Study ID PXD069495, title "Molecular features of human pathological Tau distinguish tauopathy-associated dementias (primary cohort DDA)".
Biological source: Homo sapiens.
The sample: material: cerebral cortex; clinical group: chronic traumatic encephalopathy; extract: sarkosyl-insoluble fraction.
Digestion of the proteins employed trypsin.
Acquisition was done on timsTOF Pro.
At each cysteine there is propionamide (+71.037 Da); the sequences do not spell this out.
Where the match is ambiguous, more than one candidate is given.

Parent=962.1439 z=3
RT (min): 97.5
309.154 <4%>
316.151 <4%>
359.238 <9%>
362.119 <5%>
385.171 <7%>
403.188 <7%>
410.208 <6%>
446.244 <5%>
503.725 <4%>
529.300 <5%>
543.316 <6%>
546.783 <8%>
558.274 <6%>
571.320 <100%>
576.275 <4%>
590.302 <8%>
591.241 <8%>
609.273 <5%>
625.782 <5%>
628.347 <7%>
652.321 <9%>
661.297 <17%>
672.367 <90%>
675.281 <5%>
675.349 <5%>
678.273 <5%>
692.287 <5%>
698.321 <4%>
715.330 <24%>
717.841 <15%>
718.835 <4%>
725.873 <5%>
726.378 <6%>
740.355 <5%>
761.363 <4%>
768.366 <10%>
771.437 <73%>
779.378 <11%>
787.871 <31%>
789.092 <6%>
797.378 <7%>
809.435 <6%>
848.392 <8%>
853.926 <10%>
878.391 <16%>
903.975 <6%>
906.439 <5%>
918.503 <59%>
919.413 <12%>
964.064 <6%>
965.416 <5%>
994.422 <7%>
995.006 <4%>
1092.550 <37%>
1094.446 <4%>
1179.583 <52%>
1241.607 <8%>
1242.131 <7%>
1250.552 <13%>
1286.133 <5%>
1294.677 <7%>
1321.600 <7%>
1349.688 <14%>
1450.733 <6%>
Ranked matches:
- DLSSPSQYDTGVALTGLSCFVTPDLAR (0.99)
Theoretical neutral mass: 2883.3960 Da | Share of listed intensity explained: 67% | Backbone bonds with an ion: 15 of 26 | Protein: AP-3 complex subunit delta-1 (AP3D1, O14617) | Residues: 119-145 | Taxon: Homo sapiens | Neutral mass: 2883.410 Da | Stretches of unproven order: D1-S3, P5-Q7, D9-V12, G16-L17, P23-D24, L25-R27
Matched peaks: 316.151 = b3; 359.238 = y3; 385.171 = b4-18; 403.188 = b4; 546.783 = y9^2+; 571.320 = y5; 590.302 = y10^2+; 591.241 = internal PSQYD; 672.367 = y6; 675.349 = y12^2+; 692.287 = internal PSQYDT; 715.330 = b7; 725.873 = y13^2+; 726.378 = y13^2+ 13C; 771.437 = y7; 878.391 = b8; 918.503 = y8; 995.006 = y19-18^2+; 1092.550 = y9; 1179.583 = y10; 1241.607 = y23^2+; 1250.552 = b12; 1321.600 = b13; 1349.688 = y12; 1450.733 = y13